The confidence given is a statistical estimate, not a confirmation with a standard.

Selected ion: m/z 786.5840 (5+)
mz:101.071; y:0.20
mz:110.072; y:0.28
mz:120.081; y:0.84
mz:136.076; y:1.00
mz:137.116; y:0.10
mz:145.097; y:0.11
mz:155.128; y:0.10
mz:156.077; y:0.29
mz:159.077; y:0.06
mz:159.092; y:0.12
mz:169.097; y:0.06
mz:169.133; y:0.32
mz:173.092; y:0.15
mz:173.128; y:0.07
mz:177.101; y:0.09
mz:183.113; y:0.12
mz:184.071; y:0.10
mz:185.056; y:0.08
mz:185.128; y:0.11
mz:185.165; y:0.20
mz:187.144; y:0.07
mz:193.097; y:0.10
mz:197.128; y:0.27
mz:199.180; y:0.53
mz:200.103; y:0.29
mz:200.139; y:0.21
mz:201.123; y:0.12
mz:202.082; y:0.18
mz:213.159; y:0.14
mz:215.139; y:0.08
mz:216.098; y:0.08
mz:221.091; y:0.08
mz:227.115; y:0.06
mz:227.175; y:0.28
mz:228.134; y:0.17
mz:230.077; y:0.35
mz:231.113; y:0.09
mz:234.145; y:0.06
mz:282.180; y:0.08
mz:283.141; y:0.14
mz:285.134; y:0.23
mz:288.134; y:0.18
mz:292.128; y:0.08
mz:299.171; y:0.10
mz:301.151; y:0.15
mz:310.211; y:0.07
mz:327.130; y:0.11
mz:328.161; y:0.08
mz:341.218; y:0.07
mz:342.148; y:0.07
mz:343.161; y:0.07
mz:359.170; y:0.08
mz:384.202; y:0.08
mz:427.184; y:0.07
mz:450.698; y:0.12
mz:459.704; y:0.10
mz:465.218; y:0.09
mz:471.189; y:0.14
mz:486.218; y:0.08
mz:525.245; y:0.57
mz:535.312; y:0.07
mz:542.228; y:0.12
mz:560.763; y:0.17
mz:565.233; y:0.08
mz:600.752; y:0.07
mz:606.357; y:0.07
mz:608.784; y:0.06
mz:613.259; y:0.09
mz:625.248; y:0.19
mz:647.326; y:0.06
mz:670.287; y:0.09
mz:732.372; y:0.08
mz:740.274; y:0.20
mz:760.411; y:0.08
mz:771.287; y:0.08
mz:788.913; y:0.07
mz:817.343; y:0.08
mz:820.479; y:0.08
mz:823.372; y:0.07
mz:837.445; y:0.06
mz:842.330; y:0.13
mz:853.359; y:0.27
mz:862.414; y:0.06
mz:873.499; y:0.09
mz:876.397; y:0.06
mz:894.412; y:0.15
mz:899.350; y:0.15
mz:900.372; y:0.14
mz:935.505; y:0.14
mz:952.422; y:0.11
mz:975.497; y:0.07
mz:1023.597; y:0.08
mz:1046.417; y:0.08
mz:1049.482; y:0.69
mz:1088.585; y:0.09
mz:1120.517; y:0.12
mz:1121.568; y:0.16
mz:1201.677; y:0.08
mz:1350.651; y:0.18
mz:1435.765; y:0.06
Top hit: NDPPM(ox)EAAGFTAQVIILNHPGQISAGYAPVLDC(cam)HTAH
Reliability: 90%
Other contenders: none in contention
Error: +4.2 ppm | Cleavages seen: 16 of 36
Fragment matches: 101.07 -> Q immonium | 110.07 -> H immonium | 120.08 -> F immonium | 136.08 -> Y immonium | 145.10 -> internal-TA-CO | 156.08 -> y1 | 159.08 -> internal-SA | 169.10 -> internal-AP | 169.13 -> internal-PV-CO | 173.09 -> internal-TA | 173.13 -> internal-IS-CO | 183.11 -> internal-IS-H2O | 185.17 -> internal-VI-CO | 193.10 -> internal-GY-CO | 197.13 -> internal-PV | 199.18 -> internal-II-CO | 200.10 -> internal-AQ | 200.14 -> internal-QV-CO | 201.12 -> internal-IS | 202.08 -> a2 | 213.16 -> internal-VI | 216.10 -> internal-SAG | 221.09 -> internal-GY | 227.12 -> y2 | 227.18 -> internal-II | 228.13 -> internal-QV | 230.08 -> b2 | 283.14 -> internal-PGQ | 292.13 -> internal-AGY | 299.17 -> internal-AQV | 301.15 -> internal-TAQ | 310.21 -> internal-PVL | 327.13 -> b3 | 328.16 -> y3 | 341.22 -> internal-QVI | 342.15 -> internal-PPM(ox) | 427.18 -> y7^2 | 465.22 -> y4 | 471.19 -> internal-PPM(ox)E | 525.25 -> y9^2 | 542.23 -> internal-PPM(ox)EA | 560.76 -> y10^2 | 613.26 -> internal-PPM(ox)EAA | 625.25 -> y5 | 740.27 -> y6 | 771.29 -> b7 | 842.33 -> b8 | 853.36 -> y7 | 899.35 -> b9 | 952.42 -> y8 | 1046.42 -> b10 | 1049.48 -> y9 | 1120.52 -> y10

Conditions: The sample analysed here came from Homo sapiens. Fragmentation | HCD.